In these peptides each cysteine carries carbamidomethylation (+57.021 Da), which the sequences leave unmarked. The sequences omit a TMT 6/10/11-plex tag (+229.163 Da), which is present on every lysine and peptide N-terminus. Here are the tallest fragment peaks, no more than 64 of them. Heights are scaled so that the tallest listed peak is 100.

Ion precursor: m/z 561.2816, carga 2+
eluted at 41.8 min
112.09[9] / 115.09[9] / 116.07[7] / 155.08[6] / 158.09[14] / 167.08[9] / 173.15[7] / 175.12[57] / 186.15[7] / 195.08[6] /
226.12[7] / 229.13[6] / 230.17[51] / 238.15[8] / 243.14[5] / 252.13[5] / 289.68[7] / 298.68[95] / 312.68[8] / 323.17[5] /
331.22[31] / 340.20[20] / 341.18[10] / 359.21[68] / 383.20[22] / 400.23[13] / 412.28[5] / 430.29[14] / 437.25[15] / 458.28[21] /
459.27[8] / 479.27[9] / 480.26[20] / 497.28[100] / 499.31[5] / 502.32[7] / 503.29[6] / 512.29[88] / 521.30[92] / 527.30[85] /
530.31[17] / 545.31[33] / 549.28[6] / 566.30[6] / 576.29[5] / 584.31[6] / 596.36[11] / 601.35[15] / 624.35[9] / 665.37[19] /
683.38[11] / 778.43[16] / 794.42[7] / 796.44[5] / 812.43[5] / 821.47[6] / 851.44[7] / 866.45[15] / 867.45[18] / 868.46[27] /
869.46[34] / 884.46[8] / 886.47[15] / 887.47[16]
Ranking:
* EVS(ph)PPGAR [99%]
PTMs: phosphorylation on S3 | Elemental formula: C42[13C]4H78N12[15N]O17P | Monoisotopic mass: 1120.5481 Da | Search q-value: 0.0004 | Protein match: Biorientation of chromosomes in cell division protein 1-like 1 (BOD1L1, Q8NFC6) | Measured neutral mass: 1120.549 Da
What each peak is:
immonium R-NH3	112.09
internal PG	155.08
y1-NH3	158.09
y1	175.12
internal PGA	226.12
y2-NH3	229.13
tag ion	230.17
internal PPG	252.13
internal PPGA	323.17
a1	331.22
b1	359.21
y4-NH3	383.20
y4	400.23
a2	430.29
b2	458.28
y5-NH3	480.26
y5	497.28
prec-H3PO4++	512.29
b3-H3PO4	527.30
y6-H3PO4	566.30
b4-H3PO4	624.35
y7-H3PO4	665.37
b6-H3PO4	778.43

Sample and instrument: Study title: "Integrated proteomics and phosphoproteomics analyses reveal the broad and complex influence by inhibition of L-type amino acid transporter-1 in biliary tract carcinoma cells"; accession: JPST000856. The biological source of the sample is Homo sapiens. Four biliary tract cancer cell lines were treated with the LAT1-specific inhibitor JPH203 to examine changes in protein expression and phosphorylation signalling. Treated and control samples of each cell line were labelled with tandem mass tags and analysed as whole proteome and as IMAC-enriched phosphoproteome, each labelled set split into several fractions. Sample conditions: strain: KKU-055; material: biliary tract cancer cells; extract: IMAC phosphopeptide enrichment. Proteins were cut into peptides with trypsin. The peptides were measured on Q Exactive.